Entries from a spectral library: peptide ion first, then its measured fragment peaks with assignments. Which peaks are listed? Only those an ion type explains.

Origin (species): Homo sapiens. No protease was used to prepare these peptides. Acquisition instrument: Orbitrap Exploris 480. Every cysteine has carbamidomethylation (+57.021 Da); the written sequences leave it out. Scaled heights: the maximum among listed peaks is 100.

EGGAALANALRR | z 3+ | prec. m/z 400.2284
101.0712 -- 5 internal GA-CO,
102.0550 -- 8 a1,
112.0856 -- 2 immonium R-NH3,
129.0655 -- 4 internal GA,
157.1336 -- 5 internal AL-CO,
159.0770 -- 1 a2,
169.0609 -- 11 b2-H2O,
175.1190 -- 7 y1,
185.1284 -- 4 internal AL,
186.0872 -- 3 internal AN,
187.0720 -- 2 b2,
200.1024 -- 2 internal GAA,
257.1254 -- 1 internal ANA,
297.1195 -- 21 b4-H2O,
315.1982 -- 5 y5²⁺,
342.2028 -- 1 y6-NH3²⁺,
350.7147 -- 46 y6²⁺,
368.1569 -- 8 b5-H2O,
407.2566 -- 72 y7²⁺,
434.2632 -- 2 y8-NH3²⁺,
442.7752 -- 100 y8²⁺,
478.2939 -- 13 y9²⁺,
506.8048 -- 20 y10²⁺,
535.3158 -- 17 y11²⁺,
612.3600 -- 4 y5-NH3,
683.3947 -- 5 y6-NH3
Posterior probability: 0.99

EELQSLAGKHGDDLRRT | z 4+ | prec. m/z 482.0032
101.0713 -- 16 immonium Q,
102.0554 -- 19 a1,
110.0717 -- 9 immonium H,
129.0666 -- 5 internal AG,
173.1290 -- 20 internal SL-CO,
201.1238 -- 8 internal SL,
231.0982 -- 20 a2,
241.0824 -- 18 b2-H2O,
242.1508 -- 16 internal LQ,
259.0936 -- 15 b2,
273.1805 -- 100 y4²⁺,
330.6945 -- 10 y5²⁺,
354.1662 -- 11 b3-H2O,
385.5391 -- 8 y10³⁺,
409.2192 -- 23 y11³⁺,
416.7178 -- 8 y7²⁺,
417.4793 -- 9 y15⁴⁺,
417.7325 -- 8 y15⁴⁺ iso1,
446.9132 -- 18 y12³⁺,
475.9249 -- 83 y13³⁺,
477.5005 -- 14 prec-H2O⁴⁺,
477.7487 -- 10 prec-NH3⁴⁺,
485.2474 -- 22 y8²⁺,
518.6127 -- 26 y14³⁺,
556.3062 -- 24 y15³⁺,
577.8065 -- 28 y10²⁺,
613.3259 -- 55 y11²⁺,
669.8668 -- 15 y12²⁺,
670.3674 -- 15 y12²⁺ iso1,
681.8196 -- 9 b13-H2O²⁺,
713.3840 -- 48 y13²⁺,
768.8977 -- 11 y14-NH3²⁺,
777.4204 -- 6 y14²⁺
Posterior probability: 0.99

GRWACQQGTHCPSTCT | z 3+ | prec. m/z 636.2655
101.0714 -- 11 immonium Q,
102.0553 -- 21 y1-H2O,
110.0714 -- 15 immonium H,
120.0659 -- 72 y1,
133.0434 -- 66 immonium C(cam),
262.0866 -- 23 y2-H2O,
280.0970 -- 45 y2,
380.1749 -- 11 b6²⁺,
444.2004 -- 8 b7²⁺,
471.2512 -- 11 b4,
591.7668 -- 18 b10²⁺,
631.2744 -- 16 b5,
663.2690 -- 11 b11-NH3²⁺,
671.7823 -- 100 b11²⁺,
720.3075 -- 9 b12²⁺,
754.8193 -- 37 b13-H2O²⁺,
759.3400 -- 11 b6,
763.8237 -- 51 b13²⁺,
805.3433 -- 96 b14-H2O²⁺,
814.3489 -- 57 b14²⁺,
885.3585 -- 12 b15-H2O²⁺,
887.3950 -- 7 b7,
894.3687 -- 26 b15²⁺,
1045.4612 -- 10 b9,
1182.5330 -- 21 b10,
1342.5676 -- 11 b11
Posterior probability: 0.99

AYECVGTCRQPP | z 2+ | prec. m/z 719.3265
102.0553 -- 6 immonium E,
116.0709 -- 8 y1,
133.0436 -- 7 immonium C(cam),
136.0760 -- 19 immonium Y,
207.1135 -- 40 a2,
213.1241 -- 100 y2,
235.1087 -- 30 b2,
272.0720 -- 5 internal EC-H2O,
290.0826 -- 7 internal EC,
293.1151 -- 5 internal YE,
364.1538 -- 11 b3,
497.2801 -- 8 y4,
524.1814 -- 11 b4,
537.7445 -- 6 y9²⁺,
613.2617 -- 5 b10²⁺,
657.3123 -- 14 y5,
661.7906 -- 6 b11²⁺,
710.3139 -- 8 prec-H2O²⁺,
758.3625 -- 12 y6,
798.3627 -- 9 y7-NH3,
815.3856 -- 94 y7,
914.4566 -- 28 y8,
1074.4890 -- 33 y9,
1097.4589 -- 12 b9,
1197.5190 -- 18 a10,
1203.5254 -- 16 y10,
1225.5150 -- 61 b10
Posterior probability: 0.90